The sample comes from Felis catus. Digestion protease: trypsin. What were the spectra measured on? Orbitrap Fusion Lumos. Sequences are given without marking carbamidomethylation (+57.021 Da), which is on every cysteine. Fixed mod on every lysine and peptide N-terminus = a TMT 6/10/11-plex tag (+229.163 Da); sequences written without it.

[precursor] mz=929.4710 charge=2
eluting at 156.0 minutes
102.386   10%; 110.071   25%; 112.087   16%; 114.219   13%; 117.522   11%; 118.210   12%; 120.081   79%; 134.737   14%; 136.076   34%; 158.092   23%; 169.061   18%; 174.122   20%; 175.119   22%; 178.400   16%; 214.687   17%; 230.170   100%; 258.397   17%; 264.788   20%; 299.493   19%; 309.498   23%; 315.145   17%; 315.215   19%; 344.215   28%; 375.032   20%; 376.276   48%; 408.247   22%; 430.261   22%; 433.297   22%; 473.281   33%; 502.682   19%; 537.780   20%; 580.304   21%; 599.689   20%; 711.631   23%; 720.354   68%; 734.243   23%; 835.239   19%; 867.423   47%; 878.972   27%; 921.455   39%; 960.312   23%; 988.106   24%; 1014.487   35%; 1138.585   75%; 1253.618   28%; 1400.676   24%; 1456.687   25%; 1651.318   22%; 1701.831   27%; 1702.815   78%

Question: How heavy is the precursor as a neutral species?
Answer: Neutral mass = 2 × (m/z − 1.00728) = 1856.927 Da.

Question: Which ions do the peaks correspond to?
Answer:
175.12	y1 +R
473.28	y5
1138.59	y10
1253.62	y11 +D
1400.68	y12 +F
344.22	b1 +N
720.35	b4 +NFD
867.42	b5 +F
1014.49	b6 +F
1456.69	b10
158.09	y1-NH3
430.26	a2
112.09	Imm-R-NH3
120.08	Imm-F
230.17	cleaved tag

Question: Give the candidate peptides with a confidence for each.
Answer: NNFDFFIEEALGGR (0.99)